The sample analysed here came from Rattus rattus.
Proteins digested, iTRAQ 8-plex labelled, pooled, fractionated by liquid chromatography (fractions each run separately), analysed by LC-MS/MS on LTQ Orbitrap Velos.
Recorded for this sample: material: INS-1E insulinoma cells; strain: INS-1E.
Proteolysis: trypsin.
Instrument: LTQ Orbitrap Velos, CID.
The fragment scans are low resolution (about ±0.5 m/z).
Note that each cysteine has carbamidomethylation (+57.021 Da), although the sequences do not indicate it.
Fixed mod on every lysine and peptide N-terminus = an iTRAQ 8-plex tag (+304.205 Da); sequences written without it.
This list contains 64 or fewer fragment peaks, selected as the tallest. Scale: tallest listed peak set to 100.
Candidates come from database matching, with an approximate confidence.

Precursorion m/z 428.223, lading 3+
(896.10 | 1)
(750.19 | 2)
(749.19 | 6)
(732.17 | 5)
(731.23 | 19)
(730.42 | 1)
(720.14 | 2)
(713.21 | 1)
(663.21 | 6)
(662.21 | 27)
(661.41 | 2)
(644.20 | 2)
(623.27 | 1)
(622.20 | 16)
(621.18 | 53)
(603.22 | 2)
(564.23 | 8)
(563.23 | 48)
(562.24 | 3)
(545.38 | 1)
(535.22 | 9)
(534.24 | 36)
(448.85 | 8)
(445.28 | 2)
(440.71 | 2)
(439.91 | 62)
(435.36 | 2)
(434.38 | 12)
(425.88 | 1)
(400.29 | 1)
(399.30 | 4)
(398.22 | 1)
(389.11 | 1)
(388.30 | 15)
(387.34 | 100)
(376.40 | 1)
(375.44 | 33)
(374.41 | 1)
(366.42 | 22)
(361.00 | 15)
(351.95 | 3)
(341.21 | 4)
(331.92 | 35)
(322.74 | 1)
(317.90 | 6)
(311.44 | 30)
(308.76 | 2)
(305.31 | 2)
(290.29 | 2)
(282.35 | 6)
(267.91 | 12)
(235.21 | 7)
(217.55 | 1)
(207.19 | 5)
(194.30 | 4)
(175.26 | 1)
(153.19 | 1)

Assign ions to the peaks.
y3 +PDR = 387.34 | y3++ = 194.30 | y4 +F = 534.24 | y4++ = 267.91 | y5 +S = 621.18 | y5++ = 311.44 | y6 +V = 720.14 | y6++ = 361.00 | b1 +E = 434.38 | b2 +E = 563.23 | b3 +V = 662.21 | b4 +S = 749.19 | b4++ = 375.44 | b5++ +F = 448.85 | b3-H2O = 644.20 | b4-H2O = 731.23 | b4-H2O++ = 366.42 | b5-H2O++ = 439.91 | y3 M+1 = 388.30 | b1 M+1 = 435.36 | b2 M+1 = 564.23 | y5 M+1 = 622.20 | b3 M+1 = 663.21 | b4-H2O M+1 = 732.17 | b4 M+1 = 750.19

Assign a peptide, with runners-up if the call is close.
{"EEVSFPDR": "very strong"}